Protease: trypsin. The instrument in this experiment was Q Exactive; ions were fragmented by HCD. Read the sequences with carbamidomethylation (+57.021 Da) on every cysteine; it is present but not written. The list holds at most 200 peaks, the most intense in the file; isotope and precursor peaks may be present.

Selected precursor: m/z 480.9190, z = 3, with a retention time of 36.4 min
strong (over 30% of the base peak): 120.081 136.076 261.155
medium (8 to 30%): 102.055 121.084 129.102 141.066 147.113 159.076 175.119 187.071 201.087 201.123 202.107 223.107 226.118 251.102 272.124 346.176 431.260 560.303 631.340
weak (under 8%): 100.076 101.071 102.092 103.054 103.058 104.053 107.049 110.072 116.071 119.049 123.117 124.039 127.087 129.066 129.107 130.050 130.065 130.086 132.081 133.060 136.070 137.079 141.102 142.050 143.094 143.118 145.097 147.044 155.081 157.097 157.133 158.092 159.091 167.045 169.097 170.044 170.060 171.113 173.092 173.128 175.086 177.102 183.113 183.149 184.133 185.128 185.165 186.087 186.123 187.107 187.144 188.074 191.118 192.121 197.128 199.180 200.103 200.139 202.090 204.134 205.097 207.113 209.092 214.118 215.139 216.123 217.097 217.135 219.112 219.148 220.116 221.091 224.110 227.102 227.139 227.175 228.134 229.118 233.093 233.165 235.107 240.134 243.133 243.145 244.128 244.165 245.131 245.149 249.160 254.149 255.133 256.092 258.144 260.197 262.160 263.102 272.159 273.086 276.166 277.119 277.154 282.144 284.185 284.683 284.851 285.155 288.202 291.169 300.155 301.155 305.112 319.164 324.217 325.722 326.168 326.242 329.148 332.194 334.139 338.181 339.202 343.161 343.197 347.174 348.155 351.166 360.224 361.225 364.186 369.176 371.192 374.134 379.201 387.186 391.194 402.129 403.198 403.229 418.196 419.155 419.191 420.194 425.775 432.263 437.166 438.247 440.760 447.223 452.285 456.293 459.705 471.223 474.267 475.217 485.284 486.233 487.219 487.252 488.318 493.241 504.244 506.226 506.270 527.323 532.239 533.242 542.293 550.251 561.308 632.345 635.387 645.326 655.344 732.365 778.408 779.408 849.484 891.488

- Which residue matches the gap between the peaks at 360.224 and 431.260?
  Observed difference: 71.036. Matching residue: alanine (A). Residue mass: 71.037.

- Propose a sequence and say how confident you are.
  {"GEISYLFAEAVNK": "99%"}

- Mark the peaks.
  y1 147.11, y2 261.16, y3 360.22, y4 431.26, y5 560.30, y6 631.34, y7 778.41, y8 891.49, b2 187.07, b3 300.16, b4 387.19, b5 550.25, y1-H2O 129.10, y1-NH3 130.09, y2-H2O 243.15, y2-NH3 244.13, y3-NH3 343.20, y5-H2O 542.29, b3-H2O 282.14, b4-H2O 369.18, b5-H2O 532.24, b6-H2O 645.33, a2 159.08, a3 272.16, AV-CO internal 143.12, AV internal 171.11, AE-CO internal 173.09, IS-CO internal 173.13, IS-H2O internal 183.11, VN-CO internal 186.12, FA-CO internal 191.12, AE internal 201.09, IS internal 201.12, VN internal 214.12, EI-CO internal 215.14, FA internal 219.11, SY-CO internal 223.11, SY-H2O internal 233.09, EI internal 243.13, YL-CO internal 249.16, SY internal 251.10, AEA internal 272.12, YL internal 277.15, AVN internal 285.16, LFA internal 332.19, ISY-H2O internal 346.18, FAE internal 348.16, ISY internal 364.19, AEAV internal 371.19, FAEA internal 419.19, Imm-E 102.06, Imm-F 120.08, Imm-Y 136.08, Imm-E 13C 103.06, Imm-F 13C 121.08, Imm-Y 13C 137.08, b2 13C 188.07, FA-CO internal 13C 192.12, AE internal 13C 202.09, FA internal 13C 220.12, SY-CO internal 13C 224.11, y2-NH3 13C 245.13, y2 13C 262.16, y3 13C 361.23, FAEA internal 13C 420.19, y4 13C 432.26, b5-H2O 13C 533.24, y5 13C 561.31, y6 13C 632.35, y7 13C 779.41